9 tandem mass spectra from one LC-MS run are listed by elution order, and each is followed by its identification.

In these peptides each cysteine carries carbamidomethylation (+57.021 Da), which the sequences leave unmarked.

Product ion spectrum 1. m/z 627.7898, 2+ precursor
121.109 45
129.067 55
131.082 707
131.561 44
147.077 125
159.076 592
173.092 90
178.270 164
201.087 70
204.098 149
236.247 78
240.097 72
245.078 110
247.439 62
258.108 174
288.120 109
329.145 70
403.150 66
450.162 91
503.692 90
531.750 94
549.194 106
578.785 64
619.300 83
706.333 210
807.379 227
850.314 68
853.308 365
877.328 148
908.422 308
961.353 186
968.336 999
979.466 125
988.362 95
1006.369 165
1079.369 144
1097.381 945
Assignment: SSTATTSCINGR - 90%
Theoretical neutral mass: 1253.5670 Da | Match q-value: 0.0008 | Protein: Endosome/lysosome-associated apoptosis and autophagy regulator family member 2 (Elapor2, Q3UZV7) | Organism: Mus musculus | Measured neutral mass: 1253.565 Da
Annotated peaks:
a2: 147.077
b3-H2O: 258.108
b4-H2O: 329.145
y10-H2O 2+: 531.750
y5: 619.300
y6: 706.333
y7: 807.379
y8: 908.422
y9: 979.466

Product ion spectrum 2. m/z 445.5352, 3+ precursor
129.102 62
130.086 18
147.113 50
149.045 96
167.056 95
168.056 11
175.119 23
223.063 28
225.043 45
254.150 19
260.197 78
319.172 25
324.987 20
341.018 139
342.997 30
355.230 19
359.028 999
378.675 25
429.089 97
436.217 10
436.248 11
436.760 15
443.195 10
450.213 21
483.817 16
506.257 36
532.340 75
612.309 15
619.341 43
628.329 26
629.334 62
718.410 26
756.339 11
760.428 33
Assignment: HRAFEDEMSGR - 90%
Theoretical neutral mass: 1333.5833 Da | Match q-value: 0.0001 | Protein: Spectrin beta chain, non-erythrocytic 1 (Sptbn1, Q62261) | Organism: Mus musculus | Measured neutral mass: 1333.584 Da
Annotated peaks:
y1: 175.119
y3: 319.172
b6 2+: 378.675
b7 2+: 443.195
y4: 450.213
b6: 756.339

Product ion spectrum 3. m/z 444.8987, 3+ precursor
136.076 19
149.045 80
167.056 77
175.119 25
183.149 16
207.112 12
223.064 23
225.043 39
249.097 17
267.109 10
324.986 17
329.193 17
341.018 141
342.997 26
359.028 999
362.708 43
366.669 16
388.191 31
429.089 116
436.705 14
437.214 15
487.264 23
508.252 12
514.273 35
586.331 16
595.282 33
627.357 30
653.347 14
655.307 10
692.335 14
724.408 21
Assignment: EHVPFHVSPGAR - 90%
Theoretical neutral mass: 1331.6735 Da | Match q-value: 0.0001 | Protein: Ensconsin (Map7, O88735) | Organism: Mus musculus | Measured neutral mass: 1331.674 Da
Annotated peaks:
y1: 175.119
b2-H2O: 249.097
b2: 267.109
y5: 487.264
y6: 586.331

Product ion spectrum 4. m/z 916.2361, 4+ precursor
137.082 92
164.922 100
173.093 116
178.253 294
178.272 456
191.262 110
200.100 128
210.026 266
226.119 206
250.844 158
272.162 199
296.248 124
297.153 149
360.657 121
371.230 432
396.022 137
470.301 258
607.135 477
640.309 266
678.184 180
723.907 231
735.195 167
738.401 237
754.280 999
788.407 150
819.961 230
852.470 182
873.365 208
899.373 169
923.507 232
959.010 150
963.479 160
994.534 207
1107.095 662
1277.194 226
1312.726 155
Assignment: TAVVVPQSQAQPATAPQAAAAQEPGQIQAPVRQQPK - 90%
Theoretical neutral mass: 3660.9336 Da | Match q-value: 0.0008 | Protein: AP2-associated protein kinase 1 (Aak1, Q3UHJ0) | Organism: Mus musculus | Measured neutral mass: 3660.915 Da
Annotated peaks:
b2: 173.093
b3: 272.162
b4: 371.230
b5: 470.301
PQSQAQ internal: 640.309
y13 2+: 723.907
y21 3+: 738.401
y15 2+: 852.470
y17 2+: 923.507
y18 2+: 959.010
y19 2+: 994.534
y21 2+: 1107.095
y25 2+: 1277.194

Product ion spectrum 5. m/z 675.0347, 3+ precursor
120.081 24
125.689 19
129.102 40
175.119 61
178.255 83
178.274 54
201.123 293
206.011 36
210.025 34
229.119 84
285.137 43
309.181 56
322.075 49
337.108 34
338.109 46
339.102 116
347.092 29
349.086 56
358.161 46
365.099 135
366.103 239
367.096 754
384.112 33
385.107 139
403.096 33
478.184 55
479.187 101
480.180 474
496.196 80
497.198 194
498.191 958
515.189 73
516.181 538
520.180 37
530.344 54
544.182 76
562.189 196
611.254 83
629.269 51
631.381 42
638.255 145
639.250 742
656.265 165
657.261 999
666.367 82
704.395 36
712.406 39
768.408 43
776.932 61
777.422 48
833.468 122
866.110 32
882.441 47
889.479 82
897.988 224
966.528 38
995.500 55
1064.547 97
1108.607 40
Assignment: DLEIERPILGQNDNRLK - 90%
Theoretical neutral mass: 2022.0858 Da | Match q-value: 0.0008 | Protein: Protein NDRG3 (Ndrg3, Q9QYF9) | Organism: Mus musculus | Measured neutral mass: 2022.082 Da
Annotated peaks:
y1-H2O: 129.102
a2: 201.123
b2: 229.119
b3: 358.161
y4: 530.344
y12 2+: 712.406
y13-NH3 2+: 768.408
y13 2+: 776.932
y14 2+: 833.468
b15 2+: 882.441
y15-NH3 2+: 889.479
y15 2+: 897.988
b8: 966.528

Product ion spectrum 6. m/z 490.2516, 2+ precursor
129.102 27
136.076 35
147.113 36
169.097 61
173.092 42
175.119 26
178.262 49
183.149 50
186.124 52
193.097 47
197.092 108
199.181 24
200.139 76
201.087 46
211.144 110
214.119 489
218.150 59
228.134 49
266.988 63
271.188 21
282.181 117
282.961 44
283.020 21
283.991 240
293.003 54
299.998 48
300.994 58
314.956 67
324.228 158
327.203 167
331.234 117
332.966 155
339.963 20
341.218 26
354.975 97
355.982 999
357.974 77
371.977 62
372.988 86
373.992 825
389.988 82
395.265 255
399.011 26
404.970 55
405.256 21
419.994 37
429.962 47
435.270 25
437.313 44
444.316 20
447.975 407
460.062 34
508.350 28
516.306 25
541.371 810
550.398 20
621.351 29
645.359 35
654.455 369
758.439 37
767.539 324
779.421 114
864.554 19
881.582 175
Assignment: AESAWLFR - 90%
Theoretical neutral mass: 978.4923 Da | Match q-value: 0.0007 | Protein: Sodium/hydrogen exchanger 6 (Slc9a6, A1L3P4) | Organism: Mus musculus | Measured neutral mass: 978.489 Da
Annotated peaks:
a2: 173.092
y1: 175.119
b2: 201.087
y3: 435.270
y4: 621.351
y6: 779.421

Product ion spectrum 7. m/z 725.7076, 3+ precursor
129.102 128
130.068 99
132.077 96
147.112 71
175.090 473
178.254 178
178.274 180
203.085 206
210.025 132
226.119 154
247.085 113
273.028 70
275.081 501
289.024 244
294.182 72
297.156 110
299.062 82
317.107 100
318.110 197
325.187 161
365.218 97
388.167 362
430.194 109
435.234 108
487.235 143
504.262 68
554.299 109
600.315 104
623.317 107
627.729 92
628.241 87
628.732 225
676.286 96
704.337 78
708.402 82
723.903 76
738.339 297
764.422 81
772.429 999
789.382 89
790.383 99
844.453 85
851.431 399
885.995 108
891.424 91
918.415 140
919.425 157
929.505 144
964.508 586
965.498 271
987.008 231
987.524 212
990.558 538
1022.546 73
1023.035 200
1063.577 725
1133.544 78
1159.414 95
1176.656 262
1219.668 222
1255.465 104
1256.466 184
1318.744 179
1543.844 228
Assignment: MADSGGLPQVTQPGKLTEAFK - 99%
Theoretical neutral mass: 2174.1042 Da | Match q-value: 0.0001 | Protein: Protein NDRG4 (Ndrg4, Q8BTG7) | Organism: Mus musculus | Measured neutral mass: 2174.101 Da
Annotated peaks:
y1-H2O: 129.102
y1: 147.112
a2: 175.090
b2: 203.085
y2: 294.182
DSGG internal: 317.107
b3: 318.110
PQV internal: 325.187
y3: 365.218
y6: 708.402
y13 2+: 723.903
y14 2+: 772.429
y17 2+: 885.995
y18 2+: 929.505
y19 2+: 987.008
y9: 990.558
y20 2+: 1022.546
y11: 1219.668
y12: 1318.744
y14: 1543.844

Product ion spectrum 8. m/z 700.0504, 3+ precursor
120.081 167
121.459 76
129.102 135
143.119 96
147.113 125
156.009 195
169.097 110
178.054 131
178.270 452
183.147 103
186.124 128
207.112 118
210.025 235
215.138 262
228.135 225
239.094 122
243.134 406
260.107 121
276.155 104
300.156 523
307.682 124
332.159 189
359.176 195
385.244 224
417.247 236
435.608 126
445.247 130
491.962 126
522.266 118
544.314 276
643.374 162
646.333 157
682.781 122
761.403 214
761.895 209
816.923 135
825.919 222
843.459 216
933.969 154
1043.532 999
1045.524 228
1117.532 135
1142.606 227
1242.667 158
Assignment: LEGIPAYIVVPQTAPNCKK - 90%
Theoretical neutral mass: 2097.1292 Da | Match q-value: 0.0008 | Protein: Serine racemase (Srr, Q9QZX7) | Organism: Mus musculus | Measured neutral mass: 2097.129 Da
Annotated peaks:
y1-H2O: 129.102
y1: 147.113
a2: 215.138
b2: 243.134
b3: 300.156
PAY internal: 332.159
IPAY internal: 445.247
y9 2+: 522.266
PAYIV internal: 544.314
y5: 646.333
y15 2+: 843.459
y9: 1043.532
y10: 1142.606

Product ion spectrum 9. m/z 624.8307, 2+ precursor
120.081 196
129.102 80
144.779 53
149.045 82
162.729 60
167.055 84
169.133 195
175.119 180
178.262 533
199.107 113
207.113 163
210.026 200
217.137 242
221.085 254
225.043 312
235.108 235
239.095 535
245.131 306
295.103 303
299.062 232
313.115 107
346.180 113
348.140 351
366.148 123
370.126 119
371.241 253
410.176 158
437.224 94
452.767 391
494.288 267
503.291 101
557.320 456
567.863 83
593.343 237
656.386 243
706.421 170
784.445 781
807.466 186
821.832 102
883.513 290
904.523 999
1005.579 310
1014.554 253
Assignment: FSMVQVWPVR - 99%
Theoretical neutral mass: 1247.6485 Da | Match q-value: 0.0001 | Protein: V-type proton ATPase catalytic subunit A (Atp6v1a, P50516) | Organism: Mus musculus | Measured neutral mass: 1247.647 Da
Annotated peaks:
Imm-F: 120.081
y1: 175.119
a2: 207.113
b2: 235.108
b3-H2O: 348.140
b3: 366.148
y3: 371.241
y4: 557.320
y5: 656.386
y6: 784.445
y7: 883.513
y8: 1014.554
Likely also present: LMTPTLSFLAR (2+, m/z 625.35): b2 245.131, b3 346.180, y5 593.343, y6 706.421, y8 904.523, y9 1005.579

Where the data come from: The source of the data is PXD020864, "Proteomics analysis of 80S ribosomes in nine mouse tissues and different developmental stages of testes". In terms of species, the sample is from Mus musculus. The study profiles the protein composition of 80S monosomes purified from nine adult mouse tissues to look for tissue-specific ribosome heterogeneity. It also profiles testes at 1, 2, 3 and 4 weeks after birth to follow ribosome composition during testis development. The sample: material: brain; time: adult; extract: 80S ribosome (monosome) proteins. Protease for the digest: trypsin. Tandem mass spectra were obtained on Orbitrap Fusion Lumos by means of HCD fragmentation.